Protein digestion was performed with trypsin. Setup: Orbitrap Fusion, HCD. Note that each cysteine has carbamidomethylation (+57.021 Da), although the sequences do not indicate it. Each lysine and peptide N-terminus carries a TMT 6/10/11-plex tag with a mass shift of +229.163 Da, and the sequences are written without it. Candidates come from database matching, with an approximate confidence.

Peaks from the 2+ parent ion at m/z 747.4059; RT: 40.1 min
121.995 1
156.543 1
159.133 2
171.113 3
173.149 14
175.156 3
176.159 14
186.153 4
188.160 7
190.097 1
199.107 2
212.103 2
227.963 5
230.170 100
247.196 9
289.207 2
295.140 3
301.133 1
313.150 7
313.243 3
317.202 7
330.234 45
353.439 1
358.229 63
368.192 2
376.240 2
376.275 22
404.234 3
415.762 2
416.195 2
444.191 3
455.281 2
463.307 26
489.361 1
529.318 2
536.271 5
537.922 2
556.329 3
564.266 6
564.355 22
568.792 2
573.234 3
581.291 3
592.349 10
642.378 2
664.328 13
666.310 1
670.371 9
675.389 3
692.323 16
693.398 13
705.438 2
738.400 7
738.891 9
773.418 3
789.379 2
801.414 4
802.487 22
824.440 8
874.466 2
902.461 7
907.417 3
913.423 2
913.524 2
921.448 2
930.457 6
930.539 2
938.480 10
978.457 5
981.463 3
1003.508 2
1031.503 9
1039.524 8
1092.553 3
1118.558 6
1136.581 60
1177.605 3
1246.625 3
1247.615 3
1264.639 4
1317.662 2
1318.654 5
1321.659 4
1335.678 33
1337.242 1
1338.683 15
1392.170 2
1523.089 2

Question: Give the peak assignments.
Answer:
376.28 y1 +K
463.31 y2 +S
564.36 y3 +T
693.40 y4 +E
824.44 y5 +M
938.48 y6 +N
1039.52 y7 +T
1136.58 y8 +P
568.79 y8(2+)
358.23 b1 +Q
455.28 b2 +P
556.33 b3 +T
670.37 b4 +N
801.41 b5 +M
930.46 b6 +E
1031.50 b7 +T
675.39 y4-18
921.45 y6-17
913.42 b6-17
330.23 a1
642.38 a4
773.42 a5
902.46 a6
1003.51 a7
738.40 prec-18(2+)
738.89 prec-17(2+)
171.11 int. PT-28
199.11 int. PT
295.14 int. PTN-18
313.15 int. PTN
444.19 int. PTNM
573.23 int. PTNME
230.17 tag ion

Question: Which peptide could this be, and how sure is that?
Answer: QPTNMETSK
Confidence in the match: 99%

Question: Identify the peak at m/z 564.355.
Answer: The peak at m/z 564.355 is y3: the last 3 residues (TSK), charge 1+.

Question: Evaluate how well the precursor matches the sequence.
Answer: Referenced to the computed m/z of 747.4053, the error is +0.8 ppm.